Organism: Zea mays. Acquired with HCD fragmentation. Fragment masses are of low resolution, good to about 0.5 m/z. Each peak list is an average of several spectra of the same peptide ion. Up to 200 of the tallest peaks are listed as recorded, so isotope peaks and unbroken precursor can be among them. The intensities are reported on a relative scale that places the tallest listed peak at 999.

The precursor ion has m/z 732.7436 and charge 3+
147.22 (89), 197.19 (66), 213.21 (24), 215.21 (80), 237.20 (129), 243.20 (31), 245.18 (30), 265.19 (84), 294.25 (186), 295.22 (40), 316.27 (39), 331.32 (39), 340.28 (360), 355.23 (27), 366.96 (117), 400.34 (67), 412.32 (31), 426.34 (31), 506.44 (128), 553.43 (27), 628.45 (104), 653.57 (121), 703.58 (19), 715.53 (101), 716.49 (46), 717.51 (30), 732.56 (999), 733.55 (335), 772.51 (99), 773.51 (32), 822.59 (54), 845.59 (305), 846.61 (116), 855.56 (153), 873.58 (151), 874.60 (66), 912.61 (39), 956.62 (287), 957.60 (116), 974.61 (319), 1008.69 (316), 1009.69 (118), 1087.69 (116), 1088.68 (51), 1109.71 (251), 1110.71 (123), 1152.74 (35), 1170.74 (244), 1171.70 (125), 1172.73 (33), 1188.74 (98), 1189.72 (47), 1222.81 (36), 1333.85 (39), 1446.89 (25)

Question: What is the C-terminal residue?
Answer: K, that is, lysine.

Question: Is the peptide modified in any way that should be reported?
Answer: No modifications to list.

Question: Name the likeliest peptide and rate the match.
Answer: KGTIIDSGTTLTYLPELVFK
ID confidence: very high

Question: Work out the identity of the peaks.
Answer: y1 (147.22), y3^2 (197.19), y2 (294.25), y6^2 (366.96), b4 (400.34), y4 (506.44), b6 (628.45), b7 (715.53), b7 13C (716.49), b8 (772.51), b8 13C (773.51), y7 (845.59), y7 13C (846.61), b9-H2O (855.56), b9 (873.58), b9 13C (874.60), b10-H2O (956.62), b10-H2O 13C (957.60), b10 (974.61), y8 (1008.69), y8 13C (1009.69), b11 (1087.69), b11 13C (1088.68), y9 (1109.71), y9 13C (1110.71), b12-H2O (1170.74), b12-H2O 13C (1171.70), b12 (1188.74), b12 13C (1189.72), y10 (1222.81), b13-H2O (1333.85), b14-H2O (1446.89)

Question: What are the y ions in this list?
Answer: y1, y2, y3, y4, y6, y7, y8, y9 and y10.